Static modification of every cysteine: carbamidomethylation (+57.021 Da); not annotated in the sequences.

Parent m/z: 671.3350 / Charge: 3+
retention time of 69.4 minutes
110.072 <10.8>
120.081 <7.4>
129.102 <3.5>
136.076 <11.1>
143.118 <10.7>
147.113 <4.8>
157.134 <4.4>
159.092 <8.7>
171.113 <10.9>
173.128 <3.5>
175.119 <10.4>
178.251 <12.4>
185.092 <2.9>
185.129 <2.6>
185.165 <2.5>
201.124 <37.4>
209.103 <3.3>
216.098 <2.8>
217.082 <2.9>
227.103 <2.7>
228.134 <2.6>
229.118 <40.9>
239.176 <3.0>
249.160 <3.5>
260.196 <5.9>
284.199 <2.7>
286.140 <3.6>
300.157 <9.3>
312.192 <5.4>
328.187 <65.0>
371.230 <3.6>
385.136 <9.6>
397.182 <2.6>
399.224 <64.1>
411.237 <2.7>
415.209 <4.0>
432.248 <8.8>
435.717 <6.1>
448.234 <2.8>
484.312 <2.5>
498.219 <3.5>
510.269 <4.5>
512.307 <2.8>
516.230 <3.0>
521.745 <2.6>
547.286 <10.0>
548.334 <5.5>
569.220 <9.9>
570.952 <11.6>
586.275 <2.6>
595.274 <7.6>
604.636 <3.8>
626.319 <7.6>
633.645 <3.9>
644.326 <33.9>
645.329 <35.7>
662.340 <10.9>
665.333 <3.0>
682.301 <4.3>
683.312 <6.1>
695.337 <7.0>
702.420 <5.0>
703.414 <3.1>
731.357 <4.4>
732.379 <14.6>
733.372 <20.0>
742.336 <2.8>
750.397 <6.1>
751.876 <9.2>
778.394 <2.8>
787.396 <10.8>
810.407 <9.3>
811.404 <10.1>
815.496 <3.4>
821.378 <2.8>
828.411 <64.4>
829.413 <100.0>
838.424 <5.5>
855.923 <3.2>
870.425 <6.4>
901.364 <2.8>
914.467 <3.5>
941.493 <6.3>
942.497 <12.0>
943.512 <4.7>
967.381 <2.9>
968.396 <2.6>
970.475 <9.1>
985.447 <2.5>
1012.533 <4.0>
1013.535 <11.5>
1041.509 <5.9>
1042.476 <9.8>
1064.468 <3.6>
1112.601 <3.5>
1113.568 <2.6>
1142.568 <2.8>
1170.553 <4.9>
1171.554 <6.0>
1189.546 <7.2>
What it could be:
1) LSTHALSIFGDHADVMAAR (0.90)
Modified residues: none
Elemental formula: C87H138N26O27S
Precursor error: -5.6 ppm
Precursor neutral mass: 2010.983 Da
Termini: one end was not made by the enzyme
Order not shown by the fragments: S7-I8, A13-V15, M16-A18
Ions assigned:
- b2, 201.124
- y6-H2O, 644.326
- y7, 733.372
- y16+++, 570.952
- imm H, 110.072
- y15++, 787.396
- y1, 175.119
- y10, 1042.476
- y14++, 751.876
- y11++, 595.274
- imm F, 120.081
- y11, 1189.546
- y13++, 695.337
- y8, 870.425
- y8++, 435.717
- b5, 510.269
- y18+++, 633.645
- y17+++, 604.636
- ADV internal, 286.140
- a2, 173.128
- y16++, 855.923
- parent-H2O+++, 665.333
- y4, 448.234
- y15-H2O++, 778.394
- STHA internal, 397.182
- y10++, 521.745
- y11-H2O++, 586.275
- y9, 985.447

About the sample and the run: The sample was sourced from Moorella thermoacetica ATCC 39073. Conditions of this sample: strain: ATCC 39073. The digesting enzyme was trypsin. The peptide ions were fragmented by HCD; the mass spectrometer was Orbitrap Fusion Lumos.